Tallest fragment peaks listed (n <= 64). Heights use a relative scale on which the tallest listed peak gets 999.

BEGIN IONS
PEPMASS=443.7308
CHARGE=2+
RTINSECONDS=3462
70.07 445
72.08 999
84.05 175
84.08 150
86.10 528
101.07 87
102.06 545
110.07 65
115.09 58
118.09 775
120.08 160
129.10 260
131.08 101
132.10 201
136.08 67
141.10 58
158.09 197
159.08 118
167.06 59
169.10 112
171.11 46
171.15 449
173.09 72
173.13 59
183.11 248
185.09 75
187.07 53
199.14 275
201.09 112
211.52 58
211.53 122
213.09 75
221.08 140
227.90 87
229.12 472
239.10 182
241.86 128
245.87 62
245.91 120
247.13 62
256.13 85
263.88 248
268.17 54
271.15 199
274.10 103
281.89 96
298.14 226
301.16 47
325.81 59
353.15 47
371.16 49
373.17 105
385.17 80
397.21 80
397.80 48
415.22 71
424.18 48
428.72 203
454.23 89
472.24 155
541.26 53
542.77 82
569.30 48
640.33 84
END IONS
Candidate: VVADSPAEV - confident, 98%
Mods: none
Theoretical neutral mass: 885.4444 Da
Precursor mass error: +3.0 ppm
Bond coverage: 5 of 8
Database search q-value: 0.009
Protein: CCR4-NOT transcription complex subunit 3 (CNOT3, O75175)
Organism: Homo sapiens
Measured neutral mass: 885.447 Da
Peaks accounted for: 72.08 Imm-V; 118.09 y1; 102.06 Imm-E; 229.12 y2-H2O; 171.15 a2; 70.07 Imm-P; 199.14 b2; 298.14 int. PAE; 84.05 Imm-E-H2O; 472.24 b5; 373.17 int. VADS; 274.10 int. ADS; 454.23 b5-H2O; 256.13 int. SPA; 640.33 b7; 385.17 int. SPAE; 397.21 y4-H2O; 415.22 y4; 247.13 y2; 371.16 int. ADSP; 569.30 b6

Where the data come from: Biological source: Homo sapiens. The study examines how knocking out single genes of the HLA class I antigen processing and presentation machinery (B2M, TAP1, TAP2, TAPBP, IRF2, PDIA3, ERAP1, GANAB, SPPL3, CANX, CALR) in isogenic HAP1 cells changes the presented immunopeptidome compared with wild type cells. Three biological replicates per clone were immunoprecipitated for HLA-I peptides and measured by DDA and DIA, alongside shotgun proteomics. The peptides under study were measured in the absence of a protease digestion step. Data were collected with HCD fragmentation on Q Exactive HF.